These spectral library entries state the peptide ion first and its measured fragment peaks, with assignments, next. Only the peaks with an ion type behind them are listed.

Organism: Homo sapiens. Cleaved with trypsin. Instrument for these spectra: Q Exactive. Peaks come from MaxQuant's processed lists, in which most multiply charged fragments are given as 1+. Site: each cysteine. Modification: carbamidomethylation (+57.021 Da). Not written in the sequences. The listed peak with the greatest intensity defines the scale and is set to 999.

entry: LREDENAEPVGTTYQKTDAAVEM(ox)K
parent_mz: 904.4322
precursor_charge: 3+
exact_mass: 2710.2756
mz_array: [129.102, 136.075, 147.112, 230.150, 405.177, 423.189, 514.260, 522.258, 816.398, 828.384, 880.403, 957.423, 1008.510, 1119.519, 1136.551, 1153.544, 1209.565, 1210.083, 1558.742, 1575.704, 1690.851, 1703.765, 2047.934, 2190.001, 2289.084, 2711.273]
intensity_array: [33, 13, 14, 13, 27, 23, 14, 12, 11, 15, 34, 219, 18, 10, 18, 47, 52, 16, 16, 16, 25, 16, 18, 23, 18, 999]
ann: ["y(1)-18", "imm. Y", "y(1)", "y(2)-64", "y(3)-18", "y(3)", "b(4)", "y(4)", "y(8)-64", "b(7)", "y(8)", "b(8)", "y(9)", "y(10)-17", "y(10)", "b(10)", "b(22)^2+", "b(22)^2+ M+1", "y(14)", "b(14)", "y(16)-64", "b(15)", "b(18)", "b(20)", "b(21)", "p"]
Estimated confidence: firm